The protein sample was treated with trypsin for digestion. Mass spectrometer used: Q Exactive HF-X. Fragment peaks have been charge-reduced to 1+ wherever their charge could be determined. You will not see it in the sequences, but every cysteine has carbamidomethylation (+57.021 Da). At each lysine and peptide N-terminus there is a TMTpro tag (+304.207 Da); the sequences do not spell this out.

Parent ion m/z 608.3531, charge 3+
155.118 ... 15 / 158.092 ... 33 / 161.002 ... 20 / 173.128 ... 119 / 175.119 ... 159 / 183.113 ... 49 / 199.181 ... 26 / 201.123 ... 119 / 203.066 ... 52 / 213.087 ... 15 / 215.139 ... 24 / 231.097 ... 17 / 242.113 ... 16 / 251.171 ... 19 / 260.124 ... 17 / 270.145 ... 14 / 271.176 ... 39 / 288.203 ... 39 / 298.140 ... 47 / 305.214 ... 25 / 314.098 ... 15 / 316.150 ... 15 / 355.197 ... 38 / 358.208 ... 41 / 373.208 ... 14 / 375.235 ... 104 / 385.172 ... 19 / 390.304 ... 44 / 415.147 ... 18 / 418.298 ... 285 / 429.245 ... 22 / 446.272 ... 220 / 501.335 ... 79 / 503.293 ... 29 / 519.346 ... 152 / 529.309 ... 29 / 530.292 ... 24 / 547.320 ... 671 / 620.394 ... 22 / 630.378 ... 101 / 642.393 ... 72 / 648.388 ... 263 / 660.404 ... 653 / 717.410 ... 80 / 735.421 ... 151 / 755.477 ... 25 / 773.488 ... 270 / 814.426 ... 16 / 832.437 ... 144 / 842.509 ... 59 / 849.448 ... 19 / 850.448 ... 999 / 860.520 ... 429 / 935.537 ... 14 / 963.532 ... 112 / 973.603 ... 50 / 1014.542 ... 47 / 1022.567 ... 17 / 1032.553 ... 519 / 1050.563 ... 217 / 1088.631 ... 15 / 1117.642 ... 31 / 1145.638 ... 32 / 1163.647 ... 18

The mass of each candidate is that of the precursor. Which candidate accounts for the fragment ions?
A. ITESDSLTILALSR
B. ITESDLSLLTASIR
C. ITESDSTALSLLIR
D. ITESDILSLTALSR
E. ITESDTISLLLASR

B = ITESDLSLLTASIR.

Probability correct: 99%
What each peak is: 158.092 y1-NH3, 173.128 internal LS-CO, 175.119 y1, 183.113 internal LS-H2O, 201.123 internal LS, 203.066 internal SD, 213.087 internal TE-H2O, 215.139 internal LT, 231.097 internal TE, 242.113 internal TAS-H2O, 260.124 internal TAS, 271.176 y2-NH3, 288.203 y2, 298.140 internal SDL-H2O, 305.214 cleaved tag, 316.150 internal SDL, 358.208 y3-NH3, 373.208 internal LTAS, 375.235 y3, 390.304 a1, 418.298 b1, 429.245 y4-NH3, 446.272 y4, 501.335 b2-H2O, 519.346 b2, 529.309 y5-H2O, 530.292 y5-NH3, 547.320 y5, 620.394 a3, 630.378 b3-H2O, 642.393 y6-H2O, 648.388 b3, 660.404 y6, 717.410 b4-H2O, 735.421 b4, 755.477 y7-H2O, 773.488 y7, 832.437 b5-H2O, 842.509 y8-H2O, 850.448 b5, 860.520 y8, 935.537 a6, 963.532 b6, 973.603 y9, 1022.567 a7, 1032.553 b7-H2O, 1050.563 b7, 1088.631 y10, 1145.638 b8-H2O, 1163.647 b8